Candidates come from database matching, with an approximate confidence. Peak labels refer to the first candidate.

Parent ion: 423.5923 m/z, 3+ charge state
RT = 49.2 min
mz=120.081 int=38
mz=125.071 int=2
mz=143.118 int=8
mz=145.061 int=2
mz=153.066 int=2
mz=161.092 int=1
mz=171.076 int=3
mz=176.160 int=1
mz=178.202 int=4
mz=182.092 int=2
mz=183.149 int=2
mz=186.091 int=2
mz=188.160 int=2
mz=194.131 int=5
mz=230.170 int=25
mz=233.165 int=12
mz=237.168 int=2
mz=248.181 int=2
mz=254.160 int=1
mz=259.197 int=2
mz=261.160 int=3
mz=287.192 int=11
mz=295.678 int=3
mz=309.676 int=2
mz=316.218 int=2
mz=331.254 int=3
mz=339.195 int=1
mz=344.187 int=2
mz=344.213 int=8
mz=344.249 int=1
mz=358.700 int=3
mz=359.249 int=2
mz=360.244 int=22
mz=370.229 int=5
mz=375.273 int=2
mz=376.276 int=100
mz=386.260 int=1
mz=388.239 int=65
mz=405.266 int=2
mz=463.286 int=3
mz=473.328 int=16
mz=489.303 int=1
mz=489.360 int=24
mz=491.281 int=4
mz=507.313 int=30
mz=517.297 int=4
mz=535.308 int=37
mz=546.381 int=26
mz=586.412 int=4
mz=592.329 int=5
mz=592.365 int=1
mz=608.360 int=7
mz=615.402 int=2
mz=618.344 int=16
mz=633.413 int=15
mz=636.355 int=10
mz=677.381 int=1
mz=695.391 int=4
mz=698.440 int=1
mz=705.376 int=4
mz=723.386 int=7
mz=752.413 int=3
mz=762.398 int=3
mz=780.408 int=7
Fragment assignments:
y1	376.276
y2	489.360
y3	546.381
y4	633.413
b1	287.192
b2	388.239
b3	535.308
b4	636.355
b5	723.386
b6	780.408
y1-NH3	359.249
y4-H2O	615.402
b2-H2O	370.229
b3-H2O	517.297
b4-H2O	618.344
b5-H2O	705.376
b6-H2O	762.398
a1	259.197
a2	360.244
a3	507.313
a4	608.360
a5	695.391
a6	752.413
int. SG	145.061
immonium F	120.081
tag ion	230.170
Assignment: [TMT6plex]-GTFTSGLK[TMT6plex]
Assignment confidence: 0.99
Alternatives: none in contention
Mods: a TMT 6/10/11-plex tag on the N-terminus and a TMT 6/10/11-plex tag on K8
Chemical formula: C52[13C]8H99N11[15N]2O16
Precursor error: +0.7 ppm
Explained intensity: 80%
Protein match: Succinate--CoA ligase [ADP-forming] subunit beta, mitochondrial (Sucla2, Q9Z2I9)
Taxon: Mus musculus

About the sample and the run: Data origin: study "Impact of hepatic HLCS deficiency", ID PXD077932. The sample originates from Mus musculus. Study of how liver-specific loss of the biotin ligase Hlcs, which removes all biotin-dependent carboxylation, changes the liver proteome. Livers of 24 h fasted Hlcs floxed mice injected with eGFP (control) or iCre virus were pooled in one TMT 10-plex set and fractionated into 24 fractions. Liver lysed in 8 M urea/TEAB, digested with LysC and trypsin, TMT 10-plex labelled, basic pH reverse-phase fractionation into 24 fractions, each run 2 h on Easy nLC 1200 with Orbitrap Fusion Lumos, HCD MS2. Experimental condition: run type: fraction series; material: liver; genotype: Hlcs floxed; time: 24 h fasted; tmt mix: eGFP-injected control and iCre-injected Hlcs liver knockout; fraction: 11. The proteins underwent trypsin digestion. Instrument: Orbitrap Fusion Lumos, HCD.